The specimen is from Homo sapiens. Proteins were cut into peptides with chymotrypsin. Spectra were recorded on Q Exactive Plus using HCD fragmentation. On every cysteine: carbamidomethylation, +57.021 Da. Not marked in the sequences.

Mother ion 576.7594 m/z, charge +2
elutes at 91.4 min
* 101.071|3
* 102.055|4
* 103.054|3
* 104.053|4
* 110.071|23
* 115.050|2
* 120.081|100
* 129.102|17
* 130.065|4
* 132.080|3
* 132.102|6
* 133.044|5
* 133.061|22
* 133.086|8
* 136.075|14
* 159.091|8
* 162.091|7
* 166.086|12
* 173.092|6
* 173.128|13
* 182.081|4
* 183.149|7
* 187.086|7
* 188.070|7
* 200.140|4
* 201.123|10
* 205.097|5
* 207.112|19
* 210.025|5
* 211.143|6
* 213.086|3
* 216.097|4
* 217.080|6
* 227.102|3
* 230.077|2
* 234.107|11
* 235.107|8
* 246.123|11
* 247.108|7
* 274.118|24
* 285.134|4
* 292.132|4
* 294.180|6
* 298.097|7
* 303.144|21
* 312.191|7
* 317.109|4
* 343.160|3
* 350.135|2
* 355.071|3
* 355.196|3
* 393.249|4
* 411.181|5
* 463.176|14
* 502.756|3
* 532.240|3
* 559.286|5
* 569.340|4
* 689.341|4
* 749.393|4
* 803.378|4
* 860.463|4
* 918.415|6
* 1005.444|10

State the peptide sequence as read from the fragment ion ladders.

Precursor (2+) at m/z 576.7594: neutral mass 1151.504 Da.

y ions, from the C-terminus, starting at water plus a proton (19.018):
y1 166.086: +147.068 = F
y2 303.144: +137.058 = H
y3 463.176: +160.032 = C(+57.02)
y5 689.341: +226.165 = maybe L/I + L/I
y6 803.378: +114.037 = N
y7 918.415: +115.037 = D
y8 1005.444: +87.029 = S
From the final y ion to the whole peptide (MH+): 147.07 = F

Starting from a proton (1.007), the b series reads from the N-terminus:
b2 235.107: +234.100 = possibly A + Y, or F + S, or H + P (order not shown)
b3 350.135: +115.028 = D

Result: FSDN<226.165>CHF, incomplete where a mass is shown.

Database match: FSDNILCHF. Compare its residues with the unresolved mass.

IL accounts for the 226.165 gap (calc. 226.168).
Whole peptide: calculated 1151.507 Da, measured 1151.504.

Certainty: 0.99
Fragment matches: immonium H at 110.07, immonium F at 120.08, immonium C(cam) at 133.04, y1 at 166.09, a2 at 207.11, internal-DN at 230.08, b2 at 235.11, y2-H2O at 285.13, internal-CH at 298.10, y2 at 303.14, internal-SDN at 317.11, internal-DNI at 343.16, b3 at 350.14, internal-LCH at 411.18, y3 at 463.18, y5 at 689.34, y6 at 803.38, y7 at 918.42, y8 at 1005.44